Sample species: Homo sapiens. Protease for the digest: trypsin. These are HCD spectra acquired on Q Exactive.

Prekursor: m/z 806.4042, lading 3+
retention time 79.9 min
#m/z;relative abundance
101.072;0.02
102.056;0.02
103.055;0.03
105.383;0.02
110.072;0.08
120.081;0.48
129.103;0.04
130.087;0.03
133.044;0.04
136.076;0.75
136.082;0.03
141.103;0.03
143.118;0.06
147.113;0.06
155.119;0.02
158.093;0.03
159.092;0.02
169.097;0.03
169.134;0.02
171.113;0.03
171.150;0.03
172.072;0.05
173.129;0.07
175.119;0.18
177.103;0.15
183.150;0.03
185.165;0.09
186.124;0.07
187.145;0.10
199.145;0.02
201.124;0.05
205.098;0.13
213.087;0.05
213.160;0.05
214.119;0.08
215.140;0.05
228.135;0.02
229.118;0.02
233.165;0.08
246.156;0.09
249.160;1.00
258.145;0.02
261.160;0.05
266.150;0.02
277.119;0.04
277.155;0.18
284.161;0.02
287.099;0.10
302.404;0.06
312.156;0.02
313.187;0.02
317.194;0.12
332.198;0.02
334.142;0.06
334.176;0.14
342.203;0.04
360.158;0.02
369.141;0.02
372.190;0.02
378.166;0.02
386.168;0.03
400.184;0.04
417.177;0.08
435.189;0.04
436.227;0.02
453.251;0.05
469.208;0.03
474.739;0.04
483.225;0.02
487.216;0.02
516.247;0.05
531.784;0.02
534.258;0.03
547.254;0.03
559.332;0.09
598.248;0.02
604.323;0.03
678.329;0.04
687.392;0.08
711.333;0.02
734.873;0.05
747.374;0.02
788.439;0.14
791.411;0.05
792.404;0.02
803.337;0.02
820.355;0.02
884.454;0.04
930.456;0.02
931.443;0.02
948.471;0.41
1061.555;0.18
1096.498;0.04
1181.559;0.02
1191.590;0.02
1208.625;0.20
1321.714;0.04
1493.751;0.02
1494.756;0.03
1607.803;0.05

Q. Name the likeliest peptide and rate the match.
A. YIGFETVNGDIFIC[Carbamidomethyl]TQK[GG]AAR (0.99)

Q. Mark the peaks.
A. 175.119 y(1) | 246.156 y(2) | 317.194 y(3) | 559.332 y(4) | 687.392 y(5) | 788.439 y(6) | 948.471 y(7) | 474.739 y(7)^2 | 1061.555 y(8) | 1208.625 y(9) | 1321.714 y(10) | 1493.751 y(12) | 1607.803 y(13) | 277.155 b(2) | 334.176 b(3) | 711.333 b(6) | 1096.498 b(10) | 158.093 y(1)-NH3 | 930.456 y(7)-H2O | 931.443 y(7)-NH3 | 249.160 a(2) | 143.118 internal IG-CO | 171.113 internal IG | 172.072 internal NG | 173.129 internal TV-CO | 177.103 internal GF-CO | 186.124 internal VN-CO | 201.124 internal TV | 205.098 internal GF | 214.119 internal VN | 229.118 internal DI | 233.165 internal IF-CO | 261.160 internal IF | 277.119 internal FE | 287.099 internal NGD | 334.142 internal GFE | 360.158 internal FET-H2O | 372.190 internal TVNG | 378.166 internal FET | 386.168 internal VNGD | 400.184 internal NGDI | 435.189 internal GFET | 101.072 Imm-Q | 102.056 Imm-E | 120.081 Imm-F | 133.044 Imm-C(cam) | 136.076 Imm-Y | 1494.756 y(12)+i